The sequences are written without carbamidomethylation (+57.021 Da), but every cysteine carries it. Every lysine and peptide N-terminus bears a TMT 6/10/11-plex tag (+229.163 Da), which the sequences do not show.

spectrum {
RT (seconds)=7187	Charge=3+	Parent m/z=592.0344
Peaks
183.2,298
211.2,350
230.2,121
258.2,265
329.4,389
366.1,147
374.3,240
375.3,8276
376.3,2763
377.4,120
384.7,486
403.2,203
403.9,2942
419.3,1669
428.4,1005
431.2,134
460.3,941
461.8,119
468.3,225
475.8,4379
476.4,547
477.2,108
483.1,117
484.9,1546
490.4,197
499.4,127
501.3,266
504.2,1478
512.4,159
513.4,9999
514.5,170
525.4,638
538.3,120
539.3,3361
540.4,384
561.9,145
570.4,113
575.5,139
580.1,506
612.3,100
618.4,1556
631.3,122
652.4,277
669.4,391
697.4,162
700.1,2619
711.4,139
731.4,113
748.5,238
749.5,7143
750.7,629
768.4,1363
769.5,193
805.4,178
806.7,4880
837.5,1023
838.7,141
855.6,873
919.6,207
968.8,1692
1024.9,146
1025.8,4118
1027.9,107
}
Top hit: VPVSGVSIGPIYK (0.99)
Modified residues: only the fixed ones; Molecular formula: C78[13C]8H142N16[15N]2O21; Calculated monoisotopic mass: 1773.0806 Da; Intensity explained: 88%; Order taken from the database: P2-V3, S4-G5
Fragment assignments: 539.3 y2; 652.4 y3; 749.5 y4; 375.3 y4^2; 806.7 y5; 403.9 y5^2; 919.6 y6; 460.3 y6^2; 504.2 y7^2; 329.4 b1; 525.4 b3; 669.4 b5; 768.4 b6; 384.7 b6^2; 855.6 b7; 428.4 b7^2; 968.8 b8; 484.9 b8^2; 1025.8 b9; 513.4 b9^2; 618.4 b11^2; 700.1 b12^2; 837.5 b7-18; 419.3 b7-18^2; 475.8 b8-18^2; 540.4 y2 13C; 750.7 y4 13C; 769.5 b6 13C; 838.7 b7-18 13C

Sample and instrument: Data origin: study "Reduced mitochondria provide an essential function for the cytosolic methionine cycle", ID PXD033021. The origin of the sample is Paratrimastix pyriformis. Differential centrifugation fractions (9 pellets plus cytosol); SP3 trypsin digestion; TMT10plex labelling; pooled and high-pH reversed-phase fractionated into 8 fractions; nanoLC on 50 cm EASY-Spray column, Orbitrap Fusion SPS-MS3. Experimental condition: material: cells; tmt channels: differential centrifugation subcellular fractions (LOPIT). The digestion used trypsin. Setup: Orbitrap Fusion, CID. Fragment m/z values are accurate only to about 0.5.